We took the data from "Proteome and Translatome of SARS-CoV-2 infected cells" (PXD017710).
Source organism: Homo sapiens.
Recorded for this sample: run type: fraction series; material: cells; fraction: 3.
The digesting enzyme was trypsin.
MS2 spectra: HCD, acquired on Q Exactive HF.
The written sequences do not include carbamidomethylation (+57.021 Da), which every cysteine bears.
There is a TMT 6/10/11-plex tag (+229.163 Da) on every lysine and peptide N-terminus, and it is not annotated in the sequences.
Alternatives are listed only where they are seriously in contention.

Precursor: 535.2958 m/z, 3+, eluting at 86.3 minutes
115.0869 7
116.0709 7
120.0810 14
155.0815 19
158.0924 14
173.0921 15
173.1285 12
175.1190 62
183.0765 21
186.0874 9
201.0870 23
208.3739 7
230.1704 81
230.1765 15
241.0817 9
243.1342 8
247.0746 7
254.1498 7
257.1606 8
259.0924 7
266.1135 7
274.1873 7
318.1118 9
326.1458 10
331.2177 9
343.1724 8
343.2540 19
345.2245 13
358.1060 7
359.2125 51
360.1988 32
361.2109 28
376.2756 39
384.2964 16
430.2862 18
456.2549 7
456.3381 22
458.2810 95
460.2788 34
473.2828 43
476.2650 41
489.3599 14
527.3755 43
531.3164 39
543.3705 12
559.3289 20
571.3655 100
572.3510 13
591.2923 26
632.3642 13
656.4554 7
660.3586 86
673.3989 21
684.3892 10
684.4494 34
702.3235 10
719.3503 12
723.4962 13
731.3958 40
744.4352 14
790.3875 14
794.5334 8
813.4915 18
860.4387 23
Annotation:
158.0924,y1-NH3
175.1190,y1
230.1704,tag ion
343.1724,y3-NH3
360.1988,y3
361.2109,b1
456.2549,y4-NH3
460.2788,b2
473.2828,y4
531.3164,b3
572.3510,y5
632.3642,a4
660.3586,b4
673.3989,y6
731.3958,b5
744.4352,y7
860.4387,b6
Rank 1: MVAEAEATVLGQR
Conf.: 99%
Also possible: -
Modifications: only the fixed ones; Theoretical neutral mass: 1602.8602 Da; Explained intensity: 38%; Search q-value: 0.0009; Protein match: Cingulin (CGN, Q9P2M7); Protein positions: 705-717; Species: Homo sapiens; Residues the ladder does not order: G11-Q12